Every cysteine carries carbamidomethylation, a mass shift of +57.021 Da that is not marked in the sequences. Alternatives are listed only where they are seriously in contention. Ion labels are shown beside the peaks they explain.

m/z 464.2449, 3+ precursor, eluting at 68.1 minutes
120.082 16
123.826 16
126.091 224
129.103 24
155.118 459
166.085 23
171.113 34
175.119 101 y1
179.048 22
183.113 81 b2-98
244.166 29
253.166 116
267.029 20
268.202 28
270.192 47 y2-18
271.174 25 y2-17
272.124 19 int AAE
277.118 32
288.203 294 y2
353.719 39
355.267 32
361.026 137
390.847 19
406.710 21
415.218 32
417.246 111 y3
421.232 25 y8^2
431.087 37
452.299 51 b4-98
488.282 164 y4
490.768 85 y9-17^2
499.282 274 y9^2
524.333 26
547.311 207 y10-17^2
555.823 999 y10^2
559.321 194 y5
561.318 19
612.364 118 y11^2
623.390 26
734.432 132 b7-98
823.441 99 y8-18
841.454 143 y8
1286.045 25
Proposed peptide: S[Phospho]LLRPGQAAELR
Posterior probability: 0.99
Theoretical neutral mass: 1389.7130 Da
Precursor error: -0.1 ppm
Explained intensity: 68%
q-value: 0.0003
From protein: Dedicator of cytokinesis protein 10 (DOCK10, Q96BY6)
Residues: 12-23
Measured neutral mass: 1389.713 Da
Residues the ladder does not order: P5-Q7

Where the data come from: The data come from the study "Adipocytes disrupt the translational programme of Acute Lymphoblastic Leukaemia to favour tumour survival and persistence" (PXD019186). Sample organism: Homo sapiens. The study asks how bone marrow adipocytes change the signalling of acute lymphoblastic leukaemia cells. Nalm-6 cells were co-cultured with 3T3-L1 adipocytes or pre-adipocytes for 24 or 72 h, then profiled by label-free phosphoproteomics. There were two biological replicates per condition, each injected twice. Peptides were generated by digestion with trypsin. Tandem mass spectra were obtained on Q Exactive.